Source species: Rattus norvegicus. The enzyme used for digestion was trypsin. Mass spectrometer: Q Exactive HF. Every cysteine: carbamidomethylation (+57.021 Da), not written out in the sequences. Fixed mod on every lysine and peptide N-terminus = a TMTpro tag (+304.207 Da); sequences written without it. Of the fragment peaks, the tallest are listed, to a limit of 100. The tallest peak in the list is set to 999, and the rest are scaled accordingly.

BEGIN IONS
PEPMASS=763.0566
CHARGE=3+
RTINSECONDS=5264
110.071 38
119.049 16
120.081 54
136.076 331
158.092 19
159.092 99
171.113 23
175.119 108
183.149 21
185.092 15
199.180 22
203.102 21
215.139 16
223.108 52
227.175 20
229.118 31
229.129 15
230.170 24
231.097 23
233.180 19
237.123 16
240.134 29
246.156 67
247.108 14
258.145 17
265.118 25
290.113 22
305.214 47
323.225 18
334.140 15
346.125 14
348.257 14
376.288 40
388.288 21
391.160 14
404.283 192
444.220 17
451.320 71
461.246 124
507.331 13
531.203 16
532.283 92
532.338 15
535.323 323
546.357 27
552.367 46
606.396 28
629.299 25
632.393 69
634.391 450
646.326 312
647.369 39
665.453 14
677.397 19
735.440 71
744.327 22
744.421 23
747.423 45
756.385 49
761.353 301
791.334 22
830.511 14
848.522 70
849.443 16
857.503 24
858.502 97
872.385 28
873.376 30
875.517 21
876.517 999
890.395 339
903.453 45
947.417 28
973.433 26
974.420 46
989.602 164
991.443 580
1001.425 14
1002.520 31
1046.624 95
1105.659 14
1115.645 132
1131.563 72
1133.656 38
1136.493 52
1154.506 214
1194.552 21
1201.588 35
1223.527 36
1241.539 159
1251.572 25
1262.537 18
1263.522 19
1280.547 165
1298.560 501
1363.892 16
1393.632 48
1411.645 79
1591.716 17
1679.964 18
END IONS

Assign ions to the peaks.
imm Y = 136.08; y1-NH3 = 158.09; LG internal = 171.11; y1 = 175.12; LL-CO internal = 199.18; TE-CO internal = 203.10; LL internal = 227.18; VE internal = 229.12; y2-NH3 = 229.13; TE internal = 231.10; YT-CO internal = 237.12; LGS-H2O internal = 240.13; y2 = 246.16; YT-H2O internal = 247.11; LGS internal = 258.15; YT internal = 265.12; whole tag = 305.21; TED internal = 346.13; a1 = 376.29; b1 = 404.28; y4-NH3 = 444.22; y4 = 461.25; a2 = 507.33; y5 = 532.28; b2 = 535.32; a3 = 606.40; y6-NH3 = 629.30; b3 = 634.39; y6 = 646.33; y7-NH3 = 744.33; y7 = 761.35; a5 = 848.52; b5-H2O = 858.50; y8-H2O = 872.39; y8-NH3 = 873.38; b5 = 876.52; y8 = 890.40; y9-H2O = 973.43; y9-NH3 = 974.42; b6 = 989.60; y9 = 991.44; b7 = 1046.62; a8 = 1105.66; b8-H2O = 1115.65; b8 = 1133.66; y10-H2O = 1136.49; y10 = 1154.51; y11-H2O = 1223.53; y11 = 1241.54; y12-H2O = 1280.55; y12 = 1298.56; y13-H2O = 1393.63; y13 = 1411.65

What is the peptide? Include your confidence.
VMVELLGSYTEDNASQAR [near certain]

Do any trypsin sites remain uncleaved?
None.

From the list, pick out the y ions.
y1, y2, y4, y5, y6, y7, y8, y9, y10, y11, y12 and y13.